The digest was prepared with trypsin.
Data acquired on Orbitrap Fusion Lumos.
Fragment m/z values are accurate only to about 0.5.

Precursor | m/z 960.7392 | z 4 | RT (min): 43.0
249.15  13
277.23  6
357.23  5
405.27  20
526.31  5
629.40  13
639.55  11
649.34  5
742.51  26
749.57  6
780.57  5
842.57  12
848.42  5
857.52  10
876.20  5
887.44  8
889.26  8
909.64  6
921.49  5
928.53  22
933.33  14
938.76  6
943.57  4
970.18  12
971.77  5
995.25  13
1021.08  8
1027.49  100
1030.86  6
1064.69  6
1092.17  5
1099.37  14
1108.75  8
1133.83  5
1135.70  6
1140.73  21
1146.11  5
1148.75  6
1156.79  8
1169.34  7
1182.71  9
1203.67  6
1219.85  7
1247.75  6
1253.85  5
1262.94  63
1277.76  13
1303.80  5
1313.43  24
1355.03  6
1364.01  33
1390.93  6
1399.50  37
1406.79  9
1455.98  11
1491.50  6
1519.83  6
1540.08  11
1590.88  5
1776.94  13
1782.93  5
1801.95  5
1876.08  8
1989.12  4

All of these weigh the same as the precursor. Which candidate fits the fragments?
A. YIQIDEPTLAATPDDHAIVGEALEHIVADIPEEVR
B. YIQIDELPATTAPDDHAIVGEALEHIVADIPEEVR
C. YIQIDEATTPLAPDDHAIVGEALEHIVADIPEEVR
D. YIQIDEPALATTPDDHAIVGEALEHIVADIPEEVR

Chosen: D (YIQIDEPALATTPDDHAIVGEALEHIVADIPEEVR). How many b and y ions match? 30 for A, 29 for B, 28 for C and 35 for D.

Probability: 0.99
Peaks accounted for: 249.15 (a2), 277.23 (b2), 405.27 (b3), 629.40 (y5), 639.55 (y11++), 742.51 (y6), 842.57 (y23+++ or b7-NH3), 857.52 (y7), 889.26 (y16++), 909.64 (y25+++), 928.53 (y8), 933.33 (y26+++), 1027.49 (y9), 1030.86 (y19++), 1099.37 (y20++), 1140.73 (y10), 1146.11 (y32+++), 1156.79 (y21++), 1182.71 (y33-H2O+++), 1253.85 (y23-H2O++), 1262.94 (y23++), 1277.76 (y11), 1313.43 (y24++), 1364.01 (y25++), 1399.50 (y26++), 1406.79 (y12), 1455.98 (y27++), 1491.50 (y28++), 1519.83 (y13), 1540.08 (y29++), 1590.88 (y14), 1776.94 (y16), 1876.08 (y17), 1989.12 (y18)